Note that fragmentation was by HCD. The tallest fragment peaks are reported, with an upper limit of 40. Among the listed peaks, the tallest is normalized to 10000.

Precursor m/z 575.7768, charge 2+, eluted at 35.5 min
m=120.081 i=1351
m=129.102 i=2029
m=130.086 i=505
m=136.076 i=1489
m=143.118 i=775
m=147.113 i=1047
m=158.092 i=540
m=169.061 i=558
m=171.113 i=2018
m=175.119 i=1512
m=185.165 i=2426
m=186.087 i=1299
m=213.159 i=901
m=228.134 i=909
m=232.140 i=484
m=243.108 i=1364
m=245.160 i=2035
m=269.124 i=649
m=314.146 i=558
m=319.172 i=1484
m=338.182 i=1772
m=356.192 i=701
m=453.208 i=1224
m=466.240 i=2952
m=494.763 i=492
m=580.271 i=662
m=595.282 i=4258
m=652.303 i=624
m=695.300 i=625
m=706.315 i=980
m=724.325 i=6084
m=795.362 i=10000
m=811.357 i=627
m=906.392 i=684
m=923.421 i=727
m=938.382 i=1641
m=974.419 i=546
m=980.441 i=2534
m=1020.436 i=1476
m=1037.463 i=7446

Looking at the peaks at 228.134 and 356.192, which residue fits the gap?
For a gap of 128.058, the match is glutamine (Q), with residue mass 128.059.

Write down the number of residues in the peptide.
The peptide is 11 residues long.

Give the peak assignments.
- y1 +R, 175.119
- y2 +G, 232.140
- y3 +S, 319.172
- y4 +F, 466.240
- y5 +E, 595.282
- y6 +E, 724.325
- y7 +A, 795.362
- y8 +Q, 923.421
- y9 +G, 980.441
- y10 +G, 1037.463
- b2 +LG, 171.113
- b3 +G, 228.134
- b4 +Q, 356.192
- y1-NH3, 158.092
- y6-H2O, 706.315
- y8-NH3, 906.392
- y8-H2O²⁺, 453.208
- y10-NH3, 1020.436
- b4-H2O, 338.182
- a2, 143.118
- internal-GQ, 186.087
- internal-GGQ, 243.108
- internal-GGQA, 314.146
- imm(F), 120.081

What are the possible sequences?
LGGQAEEFSGR
Confidence in the match: 99%
Could also be: none

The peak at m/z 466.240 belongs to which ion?
The ion at m/z 466.240 is y4, corresponding to the last 4 residues (FSGR), charge 1+.

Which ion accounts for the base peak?
The ion observed at m/z 795.362 is y7. It represents the last 7 residues (AEEFSGR), charge 1+.